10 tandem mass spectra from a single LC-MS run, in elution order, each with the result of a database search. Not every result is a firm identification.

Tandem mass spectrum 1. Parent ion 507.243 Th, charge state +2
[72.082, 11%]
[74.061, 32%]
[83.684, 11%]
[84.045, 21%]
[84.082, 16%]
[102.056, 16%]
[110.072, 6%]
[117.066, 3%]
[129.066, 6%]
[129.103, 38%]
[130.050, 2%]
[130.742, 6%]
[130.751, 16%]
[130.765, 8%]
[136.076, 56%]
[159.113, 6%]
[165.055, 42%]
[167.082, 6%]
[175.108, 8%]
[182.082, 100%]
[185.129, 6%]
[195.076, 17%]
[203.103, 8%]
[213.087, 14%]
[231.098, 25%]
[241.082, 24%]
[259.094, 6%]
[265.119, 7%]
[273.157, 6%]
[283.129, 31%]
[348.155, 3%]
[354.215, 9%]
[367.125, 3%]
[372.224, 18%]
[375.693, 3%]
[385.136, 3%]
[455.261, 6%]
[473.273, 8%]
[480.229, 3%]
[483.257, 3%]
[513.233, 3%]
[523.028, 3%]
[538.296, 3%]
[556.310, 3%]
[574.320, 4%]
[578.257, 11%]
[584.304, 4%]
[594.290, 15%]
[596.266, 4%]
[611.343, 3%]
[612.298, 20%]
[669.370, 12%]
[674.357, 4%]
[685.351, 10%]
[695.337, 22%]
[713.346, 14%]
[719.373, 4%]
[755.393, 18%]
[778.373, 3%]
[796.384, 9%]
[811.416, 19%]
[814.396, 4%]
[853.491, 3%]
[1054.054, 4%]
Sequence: EEGSKVTTY
Confidence in the match: strong
Monoisotopic mass: 1012.4713 Da
Species: Homo sapiens
Observed mass: 1012.471 Da
Ion assignments: 72.082: imm. V; 74.061: imm. T; 84.045: imm. E-H2O; 84.082: imm. K-NH3; 102.056: a1; 136.076: imm. Y; 175.108: int(TT-CO); 182.082: y1; 203.103: int(TT); 231.098: a2; 241.082: b2-H2O; 259.094: b2; 265.119: y2-H2O; 273.157: int(GSK); 283.129: y2; 372.224: int(GSKV); 385.136: b4-H2O; 513.233: b5-H2O; 611.343: y5; 612.298: b6-H2O; 713.346: b7-H2O; 755.393: y7; 814.396: b8-H2O

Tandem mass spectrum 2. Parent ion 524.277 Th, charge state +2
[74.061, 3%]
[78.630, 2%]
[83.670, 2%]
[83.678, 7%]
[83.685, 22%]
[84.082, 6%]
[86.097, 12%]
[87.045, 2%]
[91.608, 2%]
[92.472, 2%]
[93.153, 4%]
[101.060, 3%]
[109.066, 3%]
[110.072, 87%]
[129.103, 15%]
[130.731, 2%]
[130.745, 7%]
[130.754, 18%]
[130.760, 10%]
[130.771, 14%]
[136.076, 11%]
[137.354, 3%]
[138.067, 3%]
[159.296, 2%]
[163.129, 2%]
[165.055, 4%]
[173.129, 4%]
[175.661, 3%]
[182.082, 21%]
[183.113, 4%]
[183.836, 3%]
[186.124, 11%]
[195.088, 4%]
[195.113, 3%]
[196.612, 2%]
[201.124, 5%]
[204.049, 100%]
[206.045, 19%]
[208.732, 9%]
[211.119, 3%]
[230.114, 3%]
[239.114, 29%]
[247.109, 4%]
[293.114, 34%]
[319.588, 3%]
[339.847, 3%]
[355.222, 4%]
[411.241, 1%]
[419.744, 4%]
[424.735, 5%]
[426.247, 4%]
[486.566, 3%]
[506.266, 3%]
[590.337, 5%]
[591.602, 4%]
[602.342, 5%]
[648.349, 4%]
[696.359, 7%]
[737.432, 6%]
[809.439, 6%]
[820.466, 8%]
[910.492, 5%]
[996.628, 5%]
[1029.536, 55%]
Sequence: HTIGKTVEY
Confidence in the match: strong
Monoisotopic mass: 1046.5397 Da
Species: Homo sapiens
Observed mass: 1046.539 Da
Ion assignments: 74.061: imm. T; 84.082: imm. K-NH3; 86.097: imm. L/I; 110.072: imm. H; 136.076: imm. Y; 182.082: y1; 211.119: a2; 239.114: b2; 293.114: y2-H2O; 424.735: b8-H2O++; 696.359: y6; 737.432: b7; 809.439: y7; 910.492: y8

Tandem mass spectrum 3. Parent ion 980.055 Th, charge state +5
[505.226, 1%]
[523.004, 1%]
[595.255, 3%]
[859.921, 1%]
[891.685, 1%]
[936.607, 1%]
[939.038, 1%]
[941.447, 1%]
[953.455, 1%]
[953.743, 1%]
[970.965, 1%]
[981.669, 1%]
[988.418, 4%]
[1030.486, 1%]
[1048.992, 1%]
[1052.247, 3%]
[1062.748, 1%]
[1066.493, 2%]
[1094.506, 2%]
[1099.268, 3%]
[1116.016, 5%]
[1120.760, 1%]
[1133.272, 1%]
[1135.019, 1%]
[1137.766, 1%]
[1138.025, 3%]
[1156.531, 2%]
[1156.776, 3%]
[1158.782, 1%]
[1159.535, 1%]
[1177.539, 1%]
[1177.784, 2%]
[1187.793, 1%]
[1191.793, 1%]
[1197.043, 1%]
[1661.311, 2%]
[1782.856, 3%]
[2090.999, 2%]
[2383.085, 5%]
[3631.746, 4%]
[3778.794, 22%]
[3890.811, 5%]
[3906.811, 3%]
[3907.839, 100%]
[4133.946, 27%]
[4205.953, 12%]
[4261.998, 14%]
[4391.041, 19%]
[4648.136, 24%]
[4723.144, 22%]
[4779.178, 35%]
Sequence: unknown
Observed mass: 4895.239 Da

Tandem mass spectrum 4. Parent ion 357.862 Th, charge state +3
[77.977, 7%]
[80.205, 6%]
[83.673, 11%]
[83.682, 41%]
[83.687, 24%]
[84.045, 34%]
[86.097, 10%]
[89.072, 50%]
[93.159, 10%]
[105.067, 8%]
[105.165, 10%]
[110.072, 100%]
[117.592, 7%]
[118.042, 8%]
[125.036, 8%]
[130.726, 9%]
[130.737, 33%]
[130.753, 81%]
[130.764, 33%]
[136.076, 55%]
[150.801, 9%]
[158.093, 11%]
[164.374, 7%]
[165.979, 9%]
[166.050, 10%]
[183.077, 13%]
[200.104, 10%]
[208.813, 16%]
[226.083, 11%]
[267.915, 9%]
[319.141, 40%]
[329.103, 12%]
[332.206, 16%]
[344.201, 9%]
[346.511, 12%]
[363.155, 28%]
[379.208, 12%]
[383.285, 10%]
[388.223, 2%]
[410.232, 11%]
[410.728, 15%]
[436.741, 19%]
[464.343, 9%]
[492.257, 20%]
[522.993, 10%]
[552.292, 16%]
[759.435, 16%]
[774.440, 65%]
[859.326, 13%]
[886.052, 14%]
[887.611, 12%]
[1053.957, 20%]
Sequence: unassigned
Observed mass: 1070.564 Da

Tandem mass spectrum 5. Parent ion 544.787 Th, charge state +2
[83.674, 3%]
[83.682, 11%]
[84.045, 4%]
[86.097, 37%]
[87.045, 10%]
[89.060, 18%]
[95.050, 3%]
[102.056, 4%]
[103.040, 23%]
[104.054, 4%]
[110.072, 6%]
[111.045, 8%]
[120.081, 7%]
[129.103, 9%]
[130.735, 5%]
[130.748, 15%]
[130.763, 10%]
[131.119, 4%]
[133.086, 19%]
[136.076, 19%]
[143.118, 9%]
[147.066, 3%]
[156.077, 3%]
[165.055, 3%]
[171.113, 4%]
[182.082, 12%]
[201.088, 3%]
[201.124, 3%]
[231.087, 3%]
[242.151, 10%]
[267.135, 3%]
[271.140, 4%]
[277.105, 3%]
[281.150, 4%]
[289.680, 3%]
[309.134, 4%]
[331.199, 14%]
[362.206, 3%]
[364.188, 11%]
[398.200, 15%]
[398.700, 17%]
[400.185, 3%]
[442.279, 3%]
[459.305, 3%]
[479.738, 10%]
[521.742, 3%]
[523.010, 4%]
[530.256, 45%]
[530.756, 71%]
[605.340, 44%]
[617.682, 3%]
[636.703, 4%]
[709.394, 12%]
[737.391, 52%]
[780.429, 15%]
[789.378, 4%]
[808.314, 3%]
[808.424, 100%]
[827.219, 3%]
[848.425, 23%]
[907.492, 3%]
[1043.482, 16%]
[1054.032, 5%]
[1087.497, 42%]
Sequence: GLARHAMAVY
Confidence in the match: moderate
Observed mass: 1087.559 Da
Ion assignments: 86.097: imm. L/I; 104.054: imm. M; 110.072: imm. H; 136.076: imm. Y; 143.118: a2; 171.113: b2; 182.082: y1; 242.151: b3; 281.150: y2; 709.394: a7; 737.391: b7; 780.429: a8; 808.424: b8; 907.492: b9

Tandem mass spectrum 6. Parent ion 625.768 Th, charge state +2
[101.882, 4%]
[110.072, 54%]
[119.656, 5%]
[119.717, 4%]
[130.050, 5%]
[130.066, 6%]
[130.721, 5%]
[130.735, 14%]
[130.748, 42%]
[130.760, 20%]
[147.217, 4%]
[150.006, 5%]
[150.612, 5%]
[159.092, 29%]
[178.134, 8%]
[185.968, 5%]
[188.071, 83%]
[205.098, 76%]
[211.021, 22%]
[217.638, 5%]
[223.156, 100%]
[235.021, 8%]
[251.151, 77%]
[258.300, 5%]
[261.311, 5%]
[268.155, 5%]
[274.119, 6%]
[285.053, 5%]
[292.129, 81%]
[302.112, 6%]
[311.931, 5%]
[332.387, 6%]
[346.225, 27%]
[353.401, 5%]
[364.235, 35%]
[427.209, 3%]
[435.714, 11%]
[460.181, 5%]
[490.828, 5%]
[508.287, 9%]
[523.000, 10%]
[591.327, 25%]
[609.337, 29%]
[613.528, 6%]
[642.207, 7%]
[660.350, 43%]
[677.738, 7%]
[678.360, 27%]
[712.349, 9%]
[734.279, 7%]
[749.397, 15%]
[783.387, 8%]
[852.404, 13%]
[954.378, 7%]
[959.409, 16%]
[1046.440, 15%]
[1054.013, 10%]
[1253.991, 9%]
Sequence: no reliable match
Observed mass: 1249.521 Da

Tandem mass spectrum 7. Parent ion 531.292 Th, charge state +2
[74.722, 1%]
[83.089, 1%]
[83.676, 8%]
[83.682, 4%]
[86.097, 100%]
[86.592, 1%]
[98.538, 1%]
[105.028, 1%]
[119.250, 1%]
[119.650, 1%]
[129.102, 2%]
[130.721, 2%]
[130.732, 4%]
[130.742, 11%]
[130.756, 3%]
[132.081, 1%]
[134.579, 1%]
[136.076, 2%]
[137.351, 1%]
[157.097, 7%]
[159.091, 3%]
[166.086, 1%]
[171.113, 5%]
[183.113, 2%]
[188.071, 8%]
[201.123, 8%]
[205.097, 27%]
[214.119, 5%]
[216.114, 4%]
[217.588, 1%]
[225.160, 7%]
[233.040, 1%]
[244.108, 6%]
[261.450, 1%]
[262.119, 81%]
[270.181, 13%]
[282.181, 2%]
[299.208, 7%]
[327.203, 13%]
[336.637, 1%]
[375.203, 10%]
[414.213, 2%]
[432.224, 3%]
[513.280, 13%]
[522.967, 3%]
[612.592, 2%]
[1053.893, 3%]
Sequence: no confident match
Observed mass: 1060.569 Da

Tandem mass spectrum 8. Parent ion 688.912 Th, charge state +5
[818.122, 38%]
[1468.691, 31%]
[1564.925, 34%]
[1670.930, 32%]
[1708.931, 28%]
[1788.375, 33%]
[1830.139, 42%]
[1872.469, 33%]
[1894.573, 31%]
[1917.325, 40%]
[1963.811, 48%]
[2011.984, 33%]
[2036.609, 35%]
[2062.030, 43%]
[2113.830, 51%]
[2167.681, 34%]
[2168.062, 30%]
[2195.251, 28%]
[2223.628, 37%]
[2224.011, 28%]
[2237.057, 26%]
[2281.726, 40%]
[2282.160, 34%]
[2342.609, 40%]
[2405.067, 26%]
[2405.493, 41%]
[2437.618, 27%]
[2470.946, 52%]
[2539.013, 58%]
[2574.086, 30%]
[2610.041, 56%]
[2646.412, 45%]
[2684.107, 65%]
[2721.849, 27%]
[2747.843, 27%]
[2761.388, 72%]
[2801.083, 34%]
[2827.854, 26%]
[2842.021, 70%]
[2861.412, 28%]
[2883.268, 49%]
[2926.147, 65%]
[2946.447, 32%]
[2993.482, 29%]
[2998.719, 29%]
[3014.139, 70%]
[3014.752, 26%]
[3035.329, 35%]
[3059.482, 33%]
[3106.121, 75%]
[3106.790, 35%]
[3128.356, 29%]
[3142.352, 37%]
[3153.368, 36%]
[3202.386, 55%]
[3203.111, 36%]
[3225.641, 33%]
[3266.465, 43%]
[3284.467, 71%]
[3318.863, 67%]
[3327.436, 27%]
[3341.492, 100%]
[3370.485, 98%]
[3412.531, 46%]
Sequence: none found
Observed mass: 3439.524 Da

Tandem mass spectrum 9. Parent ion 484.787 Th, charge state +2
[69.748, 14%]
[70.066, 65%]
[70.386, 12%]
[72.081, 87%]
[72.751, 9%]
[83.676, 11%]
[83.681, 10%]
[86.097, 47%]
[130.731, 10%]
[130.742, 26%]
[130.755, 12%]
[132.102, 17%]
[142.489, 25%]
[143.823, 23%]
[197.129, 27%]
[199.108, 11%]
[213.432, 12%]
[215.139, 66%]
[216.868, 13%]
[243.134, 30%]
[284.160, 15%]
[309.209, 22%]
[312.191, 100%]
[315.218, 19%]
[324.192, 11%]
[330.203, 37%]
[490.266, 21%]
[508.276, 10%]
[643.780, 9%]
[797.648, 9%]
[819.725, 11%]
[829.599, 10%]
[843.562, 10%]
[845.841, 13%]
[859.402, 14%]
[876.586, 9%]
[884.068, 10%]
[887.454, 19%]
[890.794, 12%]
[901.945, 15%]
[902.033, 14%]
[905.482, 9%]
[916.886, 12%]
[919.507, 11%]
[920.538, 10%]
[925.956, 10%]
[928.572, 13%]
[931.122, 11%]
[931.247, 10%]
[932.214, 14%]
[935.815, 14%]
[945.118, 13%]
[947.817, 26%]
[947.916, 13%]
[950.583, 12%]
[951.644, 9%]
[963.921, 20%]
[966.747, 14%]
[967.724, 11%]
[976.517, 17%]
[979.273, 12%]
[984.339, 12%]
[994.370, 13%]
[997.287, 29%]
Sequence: unidentified
Observed mass: 967.559 Da

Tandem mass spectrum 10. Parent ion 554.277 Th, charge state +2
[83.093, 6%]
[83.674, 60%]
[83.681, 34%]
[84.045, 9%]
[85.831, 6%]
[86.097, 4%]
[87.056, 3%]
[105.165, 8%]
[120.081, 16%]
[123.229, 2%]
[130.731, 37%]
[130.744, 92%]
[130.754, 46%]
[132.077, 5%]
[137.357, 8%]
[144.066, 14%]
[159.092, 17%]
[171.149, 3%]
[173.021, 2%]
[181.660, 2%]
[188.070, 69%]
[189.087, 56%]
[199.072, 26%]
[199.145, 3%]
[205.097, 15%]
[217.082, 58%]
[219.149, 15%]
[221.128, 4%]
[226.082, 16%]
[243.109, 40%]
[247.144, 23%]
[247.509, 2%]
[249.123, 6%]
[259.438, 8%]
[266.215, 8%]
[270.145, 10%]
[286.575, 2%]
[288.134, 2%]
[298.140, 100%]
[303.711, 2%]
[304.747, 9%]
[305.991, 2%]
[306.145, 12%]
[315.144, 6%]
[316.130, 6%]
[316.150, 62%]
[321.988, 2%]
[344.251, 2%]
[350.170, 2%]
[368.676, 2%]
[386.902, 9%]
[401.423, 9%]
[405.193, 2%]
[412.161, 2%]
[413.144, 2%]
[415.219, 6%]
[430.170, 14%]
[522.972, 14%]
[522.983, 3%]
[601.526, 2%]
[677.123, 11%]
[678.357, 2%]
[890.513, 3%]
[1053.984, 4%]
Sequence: DTVVFVNQW
Confidence in the match: moderate
Observed mass: 1106.539 Da
Ion assignments: 84.045: imm. Q-NH3; 87.056: imm. N; 120.081: imm. F; 159.092: imm. W; 189.087: a2; 199.072: b2-H2O; 205.097: y1; 217.082: b2; 298.140: b3-H2O; 315.144: y2-H2O; 316.130: y2-NH3; 316.150: b3; 415.219: b4; 430.170: y3-NH3

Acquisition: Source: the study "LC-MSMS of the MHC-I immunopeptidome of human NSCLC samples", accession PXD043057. The sample comes from Homo sapiens. Experimental condition: material: lung tumor tissue; clinical group: non-small cell lung carcinoma; extract: MHC class I immunoprecipitation (W6/32), eluted peptides. The spectra come from peptides that were not subjected to protease digestion. Spectra were acquired on orbitrap.